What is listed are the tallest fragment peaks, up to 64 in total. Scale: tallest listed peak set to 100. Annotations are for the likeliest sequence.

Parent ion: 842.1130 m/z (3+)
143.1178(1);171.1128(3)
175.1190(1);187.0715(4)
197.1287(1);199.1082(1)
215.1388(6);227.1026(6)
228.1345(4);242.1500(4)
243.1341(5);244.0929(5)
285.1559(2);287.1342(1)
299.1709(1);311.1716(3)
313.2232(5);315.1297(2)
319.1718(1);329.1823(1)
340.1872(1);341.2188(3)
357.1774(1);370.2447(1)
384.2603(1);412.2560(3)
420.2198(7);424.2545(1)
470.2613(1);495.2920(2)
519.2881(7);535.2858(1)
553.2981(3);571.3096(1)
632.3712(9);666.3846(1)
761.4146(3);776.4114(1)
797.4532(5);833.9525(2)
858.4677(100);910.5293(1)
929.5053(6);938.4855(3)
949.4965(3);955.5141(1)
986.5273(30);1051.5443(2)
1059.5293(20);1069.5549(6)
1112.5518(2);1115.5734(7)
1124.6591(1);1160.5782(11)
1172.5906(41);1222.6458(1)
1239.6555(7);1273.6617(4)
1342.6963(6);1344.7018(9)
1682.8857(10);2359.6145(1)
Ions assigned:
143.1178 → int. GL-CO
171.1128 → int. GL
175.1190 → y1
187.0715 → int. GE
199.1082 → int. PE-CO
215.1388 → a2
227.1026 → int. PE
228.1345 → int. IN
243.1341 → b2
244.0929 → int. GEG
285.1559 → int. GGLG
311.1716 → int. INT-H2O
315.1297 → int. GEGA
319.1718 → y3
329.1823 → int. INT
340.1872 → int. PEI
341.2188 → int. IIN
357.1774 → int. GIGE
420.2198 → y4
470.2613 → b4
519.2881 → y5
553.2981 → b5-H2O
571.3096 → b5
632.3712 → y6
666.3846 → b6-H2O
761.4146 → y7
776.4114 → y17-H2O 2+
858.4677 → y8
929.5053 → y9
938.4855 → b9-NH3
955.5141 → b9
986.5273 → y10
1051.5443 → b11-H2O
1069.5549 → b11
1115.5734 → y11
1172.5906 → y12
1239.6555 → b13
1342.6963 → y14
Putative IDs:
#1 EIINTIDGVGGLGIGEGAPEIVTGSR (confident)
Mods: none; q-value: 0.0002

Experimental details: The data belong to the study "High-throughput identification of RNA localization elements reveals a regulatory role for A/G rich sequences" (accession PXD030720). Sample origin: Mus musculus. The proteins were cleaved with trypsin. The measurements were made on Q Exactive HF. Fragments with a clear isotope pattern were recalculated as singly charged ions.